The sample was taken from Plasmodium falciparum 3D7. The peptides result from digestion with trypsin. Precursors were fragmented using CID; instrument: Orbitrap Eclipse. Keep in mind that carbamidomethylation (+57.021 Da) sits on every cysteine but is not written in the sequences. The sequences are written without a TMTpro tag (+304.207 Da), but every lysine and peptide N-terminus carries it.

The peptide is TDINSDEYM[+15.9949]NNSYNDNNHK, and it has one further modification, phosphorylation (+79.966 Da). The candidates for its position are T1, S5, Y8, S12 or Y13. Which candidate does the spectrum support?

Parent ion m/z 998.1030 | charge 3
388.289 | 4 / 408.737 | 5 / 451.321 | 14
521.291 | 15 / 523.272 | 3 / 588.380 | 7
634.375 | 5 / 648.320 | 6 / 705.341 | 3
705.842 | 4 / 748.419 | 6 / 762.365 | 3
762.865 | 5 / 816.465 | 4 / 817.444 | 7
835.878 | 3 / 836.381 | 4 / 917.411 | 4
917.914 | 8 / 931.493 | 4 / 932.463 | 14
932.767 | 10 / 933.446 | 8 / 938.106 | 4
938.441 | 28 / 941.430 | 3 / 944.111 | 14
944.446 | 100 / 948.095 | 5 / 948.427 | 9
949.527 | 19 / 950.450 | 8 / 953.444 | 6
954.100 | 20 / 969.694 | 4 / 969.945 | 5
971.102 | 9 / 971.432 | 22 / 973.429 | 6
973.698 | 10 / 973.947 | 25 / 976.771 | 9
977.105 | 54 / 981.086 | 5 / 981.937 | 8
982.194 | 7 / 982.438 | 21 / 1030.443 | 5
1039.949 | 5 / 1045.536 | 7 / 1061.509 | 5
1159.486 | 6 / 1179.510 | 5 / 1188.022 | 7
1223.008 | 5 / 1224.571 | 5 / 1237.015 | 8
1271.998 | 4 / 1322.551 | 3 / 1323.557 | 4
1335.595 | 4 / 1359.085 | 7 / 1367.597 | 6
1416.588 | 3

So it is S5: TDINS[+79.9663]DEYM[+15.9949]NNSYNDNNHK. The observation of y13^2 at 981.937, b6 at 1030.443 and b7 at 1159.486 is consistent with S5 and inconsistent with Y8. Placement on S5 fits b2 at 521.291, b3 at 634.375 and b4 at 748.419; placement on T1 does not. The modification must be on S5, not on S12, to fit y8^2 at 648.320, y13^2 at 981.937 and b7 at 1159.486.

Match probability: 99%
Identified fragments:
451.321 y1
588.380 y2
816.465 y4
408.737 y4^2
931.493 y5
1045.536 y6
523.272 y6^2
648.320 y8^2
705.341 y9^2
762.365 y10^2
835.878 y11^2
917.411 y12^2
981.937 y13^2
521.291 b2
634.375 b3
748.419 b4
1030.443 b6
1159.486 b7
1322.551 b8
973.429 y13-NH3^2
817.444 b5-H3PO4
932.463 b6-H3PO4
1061.509 b7-H3PO4
1224.571 b8-H3PO4
976.771 parent-CH4SO^3
705.842 y9^2 M+1
762.865 y10^2 M+1
836.381 y11^2 M+1
917.914 y12^2 M+1
1323.557 b8 M+1